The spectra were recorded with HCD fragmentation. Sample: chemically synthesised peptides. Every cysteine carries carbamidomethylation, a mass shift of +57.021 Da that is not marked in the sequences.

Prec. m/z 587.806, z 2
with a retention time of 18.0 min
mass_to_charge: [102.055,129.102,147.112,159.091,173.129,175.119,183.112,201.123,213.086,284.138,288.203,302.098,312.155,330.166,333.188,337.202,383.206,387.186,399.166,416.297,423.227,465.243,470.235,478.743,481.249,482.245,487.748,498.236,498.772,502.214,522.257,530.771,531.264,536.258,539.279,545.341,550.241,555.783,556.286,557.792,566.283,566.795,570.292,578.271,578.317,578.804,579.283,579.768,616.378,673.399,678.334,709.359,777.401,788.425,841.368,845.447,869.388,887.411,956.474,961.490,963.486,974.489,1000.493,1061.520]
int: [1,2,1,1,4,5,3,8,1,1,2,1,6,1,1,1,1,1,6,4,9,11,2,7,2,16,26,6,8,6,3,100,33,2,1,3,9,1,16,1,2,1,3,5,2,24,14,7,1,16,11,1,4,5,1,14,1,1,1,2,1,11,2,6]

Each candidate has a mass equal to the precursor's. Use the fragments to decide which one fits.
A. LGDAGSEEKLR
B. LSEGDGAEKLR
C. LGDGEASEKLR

B; LSEGDGAEKLR.

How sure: 0.99
Explained peaks: 102.06: immonium E, 173.13: a2, 175.12: y1, 183.11: b2-H2O, 201.12: b2, 288.20: y2, 302.10: int. EGD, 312.16: b3-H2O, 330.17: b3, 337.20: y6^2, 387.19: b4, 416.30: y3, 423.23: y8^2, 478.74: y9-H2O^2, 487.75: y9^2, 502.21: b5, 522.26: y10-H2O^2, 531.26: y10^2, 545.34: y4, 578.80: precursor-H2O^2, 616.38: y5, 673.40: y6, 788.43: y7, 845.45: y8, 887.41: b9, 956.47: y9-H2O, 974.49: y9, 1000.49: b10, 1061.52: y10